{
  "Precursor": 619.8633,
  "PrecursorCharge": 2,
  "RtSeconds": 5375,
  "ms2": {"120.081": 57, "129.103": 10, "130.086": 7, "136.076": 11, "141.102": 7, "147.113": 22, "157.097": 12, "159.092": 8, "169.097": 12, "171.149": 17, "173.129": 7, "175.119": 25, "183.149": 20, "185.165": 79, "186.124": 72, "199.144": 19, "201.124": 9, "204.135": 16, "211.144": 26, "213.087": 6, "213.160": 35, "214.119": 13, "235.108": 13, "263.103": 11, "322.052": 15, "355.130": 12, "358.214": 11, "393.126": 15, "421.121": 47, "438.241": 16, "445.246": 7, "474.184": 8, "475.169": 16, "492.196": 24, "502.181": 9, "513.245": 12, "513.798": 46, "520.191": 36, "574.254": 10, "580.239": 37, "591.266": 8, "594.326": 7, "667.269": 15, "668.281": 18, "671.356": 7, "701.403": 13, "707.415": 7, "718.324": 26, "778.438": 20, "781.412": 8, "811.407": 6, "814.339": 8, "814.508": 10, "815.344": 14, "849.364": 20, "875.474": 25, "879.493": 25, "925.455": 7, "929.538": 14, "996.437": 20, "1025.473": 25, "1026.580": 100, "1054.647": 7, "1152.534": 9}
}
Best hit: VLFTALNYGLK (confidence 98%)
Modifications: none
Mass error: +4.0 ppm
Protein's organism: Rattus norvegicus
Precursor neutral mass: 1237.712 Da
Fragment annotation:
m/z 120.08: imm F
m/z 129.10: y1-18
m/z 130.09: y1-17
m/z 136.08: imm Y
m/z 147.11: y1
m/z 185.17: a2
m/z 213.16: b2
m/z 594.33: y5
m/z 707.42: y6
m/z 879.49: y8

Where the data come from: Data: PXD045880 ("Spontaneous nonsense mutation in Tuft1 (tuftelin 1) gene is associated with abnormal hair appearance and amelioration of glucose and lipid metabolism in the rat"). The sample under study is from Rattus norvegicus. Conditions of this sample: strain: BXH6 recombinant inbred; material: liver; genotype: wild type. The protease used was trypsin. The instrument was Orbitrap Exploris 480, and the fragmentation method was HCD.